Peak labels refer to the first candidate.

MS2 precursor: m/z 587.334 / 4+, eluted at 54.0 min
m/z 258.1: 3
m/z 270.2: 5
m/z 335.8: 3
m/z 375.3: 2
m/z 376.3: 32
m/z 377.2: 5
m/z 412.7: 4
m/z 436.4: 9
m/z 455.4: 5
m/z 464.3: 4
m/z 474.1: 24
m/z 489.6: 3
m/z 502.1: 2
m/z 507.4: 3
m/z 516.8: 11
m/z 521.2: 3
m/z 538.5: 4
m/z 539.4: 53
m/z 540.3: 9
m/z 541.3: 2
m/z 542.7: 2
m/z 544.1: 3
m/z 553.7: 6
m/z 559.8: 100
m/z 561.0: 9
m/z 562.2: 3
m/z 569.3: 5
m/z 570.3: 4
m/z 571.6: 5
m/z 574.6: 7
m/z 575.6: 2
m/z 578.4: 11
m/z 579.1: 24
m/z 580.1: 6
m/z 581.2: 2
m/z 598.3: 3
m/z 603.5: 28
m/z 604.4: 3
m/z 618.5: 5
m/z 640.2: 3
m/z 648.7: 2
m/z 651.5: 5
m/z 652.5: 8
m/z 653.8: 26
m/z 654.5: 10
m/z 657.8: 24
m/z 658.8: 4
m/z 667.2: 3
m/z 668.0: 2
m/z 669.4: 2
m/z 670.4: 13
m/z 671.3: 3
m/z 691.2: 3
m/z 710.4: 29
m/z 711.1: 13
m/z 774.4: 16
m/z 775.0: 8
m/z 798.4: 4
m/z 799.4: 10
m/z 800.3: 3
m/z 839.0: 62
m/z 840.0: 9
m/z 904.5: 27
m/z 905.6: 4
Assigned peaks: y1 (376.3); y1 isotope (377.2); y2 (539.4); y2 isotope (540.3); b6++ (618.5); b7++ (653.8); y3 (670.4); y3 isotope (671.3); b8++ (710.4); b9++ (774.4); y4 (799.4); y4 isotope (800.3); b10++ (839.0); b11++ (904.5)
Hits:
1. (tmt)-LYQEK(tmt)DALQEMYK(tmt) - 0.99
Modified residues: a TMT 6/10/11-plex tag on the N-terminus, a TMT 6/10/11-plex tag on K5 and a TMT 6/10/11-plex tag on K13; Formula: C98[13C]12H175N20[15N]3O30S; Theoretical neutral mass: 2345.2910 Da; Share of listed intensity explained: 41%; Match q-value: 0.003; Taxon: Mus musculus; Precursor neutral mass: 2345.307 Da

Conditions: The sample derives from Mus musculus. Proteolysis was carried out with trypsin. These are CID spectra acquired on LTQ Orbitrap Velos. Fragment tolerance: 0.5 m/z.